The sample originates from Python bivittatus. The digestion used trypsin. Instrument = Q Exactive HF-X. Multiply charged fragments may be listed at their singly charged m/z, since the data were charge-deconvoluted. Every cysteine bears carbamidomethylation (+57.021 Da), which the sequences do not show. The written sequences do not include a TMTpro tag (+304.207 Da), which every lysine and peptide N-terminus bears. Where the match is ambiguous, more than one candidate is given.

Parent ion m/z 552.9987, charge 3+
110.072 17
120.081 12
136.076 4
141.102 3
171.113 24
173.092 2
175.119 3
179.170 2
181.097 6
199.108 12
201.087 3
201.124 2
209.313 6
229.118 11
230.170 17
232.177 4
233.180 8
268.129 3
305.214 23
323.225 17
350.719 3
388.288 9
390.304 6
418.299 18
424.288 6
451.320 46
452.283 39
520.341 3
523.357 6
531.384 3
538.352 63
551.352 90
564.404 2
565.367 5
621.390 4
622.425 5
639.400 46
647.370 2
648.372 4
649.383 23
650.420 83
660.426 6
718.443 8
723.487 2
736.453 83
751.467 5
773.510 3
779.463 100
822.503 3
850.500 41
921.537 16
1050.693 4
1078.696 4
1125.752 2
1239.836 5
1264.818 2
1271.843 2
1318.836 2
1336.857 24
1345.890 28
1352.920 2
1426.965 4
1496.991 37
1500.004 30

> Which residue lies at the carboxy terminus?
Lysine (K)

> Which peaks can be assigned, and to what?
immonium F 120.081, int(PT-28) 171.113, int(EA-28) 173.092, int(PT-18) 181.097, int(PT) 199.108, int(EA) 201.087, int(VE-28) 201.124, int(VE) 229.118, cleaved tag 305.214, a1 424.288, y1 451.320, b1 452.283, y2-18 520.341, a2 523.357, y2 538.352, b2 551.352, y3-18 621.390, a3 622.425, y3 639.400, b3 650.420, y4-18 718.443, y4 736.453, a4 751.467, b4 779.463, a5 822.503, b5 850.500, b6 921.537

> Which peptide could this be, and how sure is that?
FVVEAAPTSK 99%

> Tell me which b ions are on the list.
b1, b2, b3, b4, b5 and b6.

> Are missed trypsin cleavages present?
None present.